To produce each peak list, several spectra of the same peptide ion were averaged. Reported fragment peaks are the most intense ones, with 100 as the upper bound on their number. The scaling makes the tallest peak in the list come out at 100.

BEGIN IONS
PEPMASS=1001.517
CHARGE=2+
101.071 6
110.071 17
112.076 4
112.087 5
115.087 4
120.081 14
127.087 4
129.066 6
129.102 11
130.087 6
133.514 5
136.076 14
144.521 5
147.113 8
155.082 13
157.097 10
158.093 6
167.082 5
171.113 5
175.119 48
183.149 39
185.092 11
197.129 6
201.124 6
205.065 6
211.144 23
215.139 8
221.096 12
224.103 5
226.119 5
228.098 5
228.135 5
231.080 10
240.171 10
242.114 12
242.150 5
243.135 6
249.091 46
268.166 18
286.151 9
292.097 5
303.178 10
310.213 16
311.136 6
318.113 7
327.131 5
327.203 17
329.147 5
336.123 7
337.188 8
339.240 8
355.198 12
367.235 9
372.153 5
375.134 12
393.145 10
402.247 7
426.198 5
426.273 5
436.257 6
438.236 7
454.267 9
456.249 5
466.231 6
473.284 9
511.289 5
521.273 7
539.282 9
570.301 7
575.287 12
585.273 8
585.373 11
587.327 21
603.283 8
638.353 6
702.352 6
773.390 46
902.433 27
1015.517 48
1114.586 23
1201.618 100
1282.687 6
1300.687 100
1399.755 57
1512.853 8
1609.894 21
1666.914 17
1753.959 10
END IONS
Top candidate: M(ox)TSGPIVVSVLEGENAVQR
Assignment confidence: near certain, 99%
Modifications: oxidation on M1; Bonds covered: 16 of 18
Assignments: y1+ = 175.119; y2+ = 303.178; y3+ = 402.247; y4+ = 473.284; y5+ = 587.327; y7+ = 773.390; y8+ = 902.433; y9+ = 1015.517; y10+ = 1114.586; y11+ = 1201.618; y12+ = 1300.687; y13+ = 1399.755; y14+ = 1512.853; y15+ = 1609.894; y16+ = 1666.914; y17+ = 1753.959; b2+ = 249.091; b3+ = 336.123; b4+ = 393.145; b6+ = 603.283; b7+ = 702.352; y1-NH3+ = 158.093; y2-NH3+ = 286.151; y5-NH3+ = 570.301; y12-H2O+ = 1282.687; b2-CH4SO+ = 185.092; b2-H2O+ = 231.080; b3-H2O+ = 318.113; b4-CH4SO+ = 329.147; b4-H2O+ = 375.134; b5-CH4SO+ = 426.198; b6-CH4SO+ = 539.282; b6-H2O+ = 585.273; b7-CH4SO+ = 638.353; a2+ = 221.096; a6+ = 575.287; int GP-CO = 127.087; int GP = 155.082; int AV = 171.113; int PI-CO = 183.149; int PI = 211.144; int LE-CO = 215.139; int SGP-H2O = 224.103; int VQ = 228.135; int SGP = 242.114; int LE = 243.135; int GPI = 268.166; int PIV = 310.213; int SGPI = 355.198; int GPIV = 367.235; int GENA = 372.153; Imm-Q = 101.071; Imm-R-NH3 = 112.087

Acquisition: The sample material stems from Escherichia coli. The technique used to fragment the peptides was HCD.